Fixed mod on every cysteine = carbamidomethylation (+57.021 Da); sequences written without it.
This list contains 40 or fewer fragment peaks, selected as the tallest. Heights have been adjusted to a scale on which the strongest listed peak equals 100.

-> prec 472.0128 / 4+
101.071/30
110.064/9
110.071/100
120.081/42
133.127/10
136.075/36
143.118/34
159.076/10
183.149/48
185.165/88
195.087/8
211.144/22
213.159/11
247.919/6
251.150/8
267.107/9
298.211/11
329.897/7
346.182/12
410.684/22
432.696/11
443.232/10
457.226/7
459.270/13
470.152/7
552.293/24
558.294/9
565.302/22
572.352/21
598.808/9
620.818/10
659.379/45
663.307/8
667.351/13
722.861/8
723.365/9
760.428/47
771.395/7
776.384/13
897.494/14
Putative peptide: LVPLEHGEIHTSLINGR
Match confidence: 99%
Runners-up: none
Chemical formula: C83H137N25O25
Mass error: +0.2 ppm
Explained intensity: 60%
Species: Homo sapiens
Order taken from the database: L1-V2, P3-E5, H6-I9, N15-R17
Matched peaks: y3 +NGR (346.18) | y4 +I (459.27) | y5 +L (572.35) | y6 +S (659.38) | y7 +T (760.43) | y8 +H (897.49) | y12^2+ (667.35) | y15^3+ +PLE (558.29) | b2 +LV (213.16) | y13-H2O^2+ (722.86) | y13-NH3^2+ (723.37) | a2 (185.17) | PL-CO internal (183.15) | HG internal (195.09) | PL internal (211.14) | IH internal (251.15) | EH internal (267.11) | PLEHGE internal (663.31) | imm(H) (110.07)

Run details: The sample is from Homo sapiens. Sample details: material: cultured cells; method: SILAC triplex (light, medium, heavy), Q Exactive HCD DDA; mixed cell types: embryonic stem cells, embryonic stem cell-derived MSC, bone marrow-derived MSC; extract: chromatin-bound protein fraction; fraction: 7. Digestion of the proteins employed trypsin. Fragmentation: HCD.